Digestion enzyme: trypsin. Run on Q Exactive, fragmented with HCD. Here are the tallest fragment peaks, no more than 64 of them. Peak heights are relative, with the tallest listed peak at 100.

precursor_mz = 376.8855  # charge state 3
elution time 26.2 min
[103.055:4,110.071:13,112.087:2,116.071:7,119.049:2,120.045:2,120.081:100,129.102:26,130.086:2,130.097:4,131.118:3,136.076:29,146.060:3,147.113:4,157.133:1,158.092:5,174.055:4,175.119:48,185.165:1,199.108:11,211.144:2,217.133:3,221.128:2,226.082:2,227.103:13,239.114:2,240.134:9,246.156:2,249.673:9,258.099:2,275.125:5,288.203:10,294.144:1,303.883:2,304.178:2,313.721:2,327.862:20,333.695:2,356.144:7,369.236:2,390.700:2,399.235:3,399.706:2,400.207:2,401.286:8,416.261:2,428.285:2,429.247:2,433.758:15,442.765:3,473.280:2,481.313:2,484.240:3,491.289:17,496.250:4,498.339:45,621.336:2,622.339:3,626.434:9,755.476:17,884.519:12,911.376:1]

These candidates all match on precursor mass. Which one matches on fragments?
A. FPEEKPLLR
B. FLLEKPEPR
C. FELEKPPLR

Select A (FPEEKPLLR). Matches among the b and y ions: 11 for A, 3 for B and 3 for C.

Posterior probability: 99%
Explained peaks: 112.087 [imm R-NH3]; 120.081 [imm F]; 158.092 [y_1-NH3]; 175.119 [y_1]; 199.108 [PE-CO internal]; 211.144 [PL internal]; 217.133 [a_2]; 227.103 [PE internal]; 249.673 [y_4^2+]; 288.203 [y_2]; 313.721 [y_5^2+]; 327.862 [y_8^3+]; 356.144 [PEE internal]; 369.236 [y_6-H2O^2+]; 401.286 [y_3]; 433.758 [y_7-H2O^2+]; 442.765 [y_7^2+]; 481.313 [y_4-NH3]; 484.240 [PEEK internal]; 491.289 [y_8^2+]; 498.339 [y_4]; 626.434 [y_5]; 755.476 [y_6]; 884.519 [y_7]